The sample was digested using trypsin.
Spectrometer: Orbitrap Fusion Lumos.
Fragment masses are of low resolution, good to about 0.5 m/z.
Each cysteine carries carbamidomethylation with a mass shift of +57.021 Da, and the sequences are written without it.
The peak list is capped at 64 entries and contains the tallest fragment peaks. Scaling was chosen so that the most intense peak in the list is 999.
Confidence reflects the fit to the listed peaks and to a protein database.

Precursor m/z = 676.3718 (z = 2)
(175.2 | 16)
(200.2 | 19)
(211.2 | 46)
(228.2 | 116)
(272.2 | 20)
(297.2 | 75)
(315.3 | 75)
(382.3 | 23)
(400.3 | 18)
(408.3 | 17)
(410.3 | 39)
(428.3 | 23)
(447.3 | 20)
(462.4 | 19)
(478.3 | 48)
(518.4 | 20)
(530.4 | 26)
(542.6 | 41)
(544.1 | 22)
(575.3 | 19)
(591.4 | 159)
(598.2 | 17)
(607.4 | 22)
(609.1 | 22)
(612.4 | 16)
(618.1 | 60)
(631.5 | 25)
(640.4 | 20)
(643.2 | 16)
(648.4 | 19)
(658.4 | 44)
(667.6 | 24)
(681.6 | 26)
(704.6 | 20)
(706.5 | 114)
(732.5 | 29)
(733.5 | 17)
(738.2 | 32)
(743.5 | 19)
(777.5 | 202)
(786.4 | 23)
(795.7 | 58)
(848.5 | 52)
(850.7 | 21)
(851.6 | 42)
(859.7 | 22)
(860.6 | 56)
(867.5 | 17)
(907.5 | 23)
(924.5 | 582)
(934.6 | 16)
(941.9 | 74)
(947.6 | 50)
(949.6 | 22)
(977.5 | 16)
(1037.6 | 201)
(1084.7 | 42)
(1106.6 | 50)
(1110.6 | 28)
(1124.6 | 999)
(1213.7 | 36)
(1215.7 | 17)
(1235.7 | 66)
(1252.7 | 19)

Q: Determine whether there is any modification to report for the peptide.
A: No reportable modification.

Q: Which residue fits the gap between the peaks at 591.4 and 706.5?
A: The interval measures 115.1 and matches aspartate (D), residue mass 115.0.

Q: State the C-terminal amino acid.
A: Arginine, i.e. R.

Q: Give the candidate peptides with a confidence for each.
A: VQSIFADLGFVR (99%)

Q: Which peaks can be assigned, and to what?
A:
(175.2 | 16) y1
(200.2 | 19) a2
(211.2 | 46) b2-NH3
(228.2 | 116) b2
(272.2 | 20) ?
(297.2 | 75) b3-H2O
(315.3 | 75) b3
(382.3 | 23) ?
(400.3 | 18) ?
(408.3 | 17) ?
(410.3 | 39) b4-H2O
(428.3 | 23) b4
(447.3 | 20) ?
(462.4 | 19) ?
(478.3 | 48) y4
(518.4 | 20) ?
(530.4 | 26) ?
(542.6 | 41) ?
(544.1 | 22) ?
(575.3 | 19) b5
(591.4 | 159) y5
(598.2 | 17) ?
(607.4 | 22) ?
(609.1 | 22) ?
(612.4 | 16) ?
(618.1 | 60) ?
(631.5 | 25) ?
(640.4 | 20) ?
(643.2 | 16) ?
(648.4 | 19) ?
(658.4 | 44) ?
(667.6 | 24) prec-H2O 2+
(681.6 | 26) ?
(704.6 | 20) ?
(706.5 | 114) y6
(732.5 | 29) ?
(733.5 | 17) ?
(738.2 | 32) ?
(743.5 | 19) ?
(777.5 | 202) y7
(786.4 | 23) ?
(795.7 | 58) ?
(848.5 | 52) ?
(850.7 | 21) ?
(851.6 | 42) ?
(859.7 | 22) ?
(860.6 | 56) ?
(867.5 | 17) ?
(907.5 | 23) y8-NH3
(924.5 | 582) y8
(934.6 | 16) ?
(941.9 | 74) ?
(947.6 | 50) ?
(949.6 | 22) ?
(977.5 | 16) ?
(1037.6 | 201) y9
(1084.7 | 42) ?
(1106.6 | 50) y10-H2O
(1110.6 | 28) ?
(1124.6 | 999) y10
(1213.7 | 36) ?
(1215.7 | 17) ?
(1235.7 | 66) y11-NH3
(1252.7 | 19) ?

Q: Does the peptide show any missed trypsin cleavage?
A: Missed sites: 0.

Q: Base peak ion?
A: The signal at m/z 1124.6 is annotated y10: the last 10 residues (SIFADLGFVR), charge 1+.